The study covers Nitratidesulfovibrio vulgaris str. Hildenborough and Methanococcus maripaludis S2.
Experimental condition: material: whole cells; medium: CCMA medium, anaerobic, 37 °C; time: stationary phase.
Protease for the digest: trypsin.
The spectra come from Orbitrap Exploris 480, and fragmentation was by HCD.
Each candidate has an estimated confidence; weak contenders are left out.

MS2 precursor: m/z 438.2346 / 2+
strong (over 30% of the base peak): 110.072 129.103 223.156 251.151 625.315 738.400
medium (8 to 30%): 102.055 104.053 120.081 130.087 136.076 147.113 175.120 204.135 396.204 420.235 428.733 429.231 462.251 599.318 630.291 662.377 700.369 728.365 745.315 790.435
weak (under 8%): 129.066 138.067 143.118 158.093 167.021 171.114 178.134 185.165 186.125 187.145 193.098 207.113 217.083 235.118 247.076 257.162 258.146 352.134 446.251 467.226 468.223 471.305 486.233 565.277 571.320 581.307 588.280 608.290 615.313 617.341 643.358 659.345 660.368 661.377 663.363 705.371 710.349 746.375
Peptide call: HLYGMVR
Reliability: 99%
Calculated mass: 874.4483 Da; Precursor error: +7.2 ppm; Backbone bonds with an ion: 4 of 6; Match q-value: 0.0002; Protein's organism: Nitratidesulfovibrio vulgaris; Neutral mass: 874.455 Da; Stretches of unproven order: G4-V6
Peak identities: 104.053 is M immonium | 110.072 is H immonium | 136.076 is Y immonium | 158.093 is y1-NH3 | 175.120 is y1 | 223.156 is a2 | 251.151 is b2 | 257.162 is y2-NH3 | 352.134 is internal-YGM | 396.204 is b3-H2O | 429.231 is prec-H2O++ | 462.251 is y4 | 608.290 is y5-NH3 | 625.315 is y5 | 738.400 is y6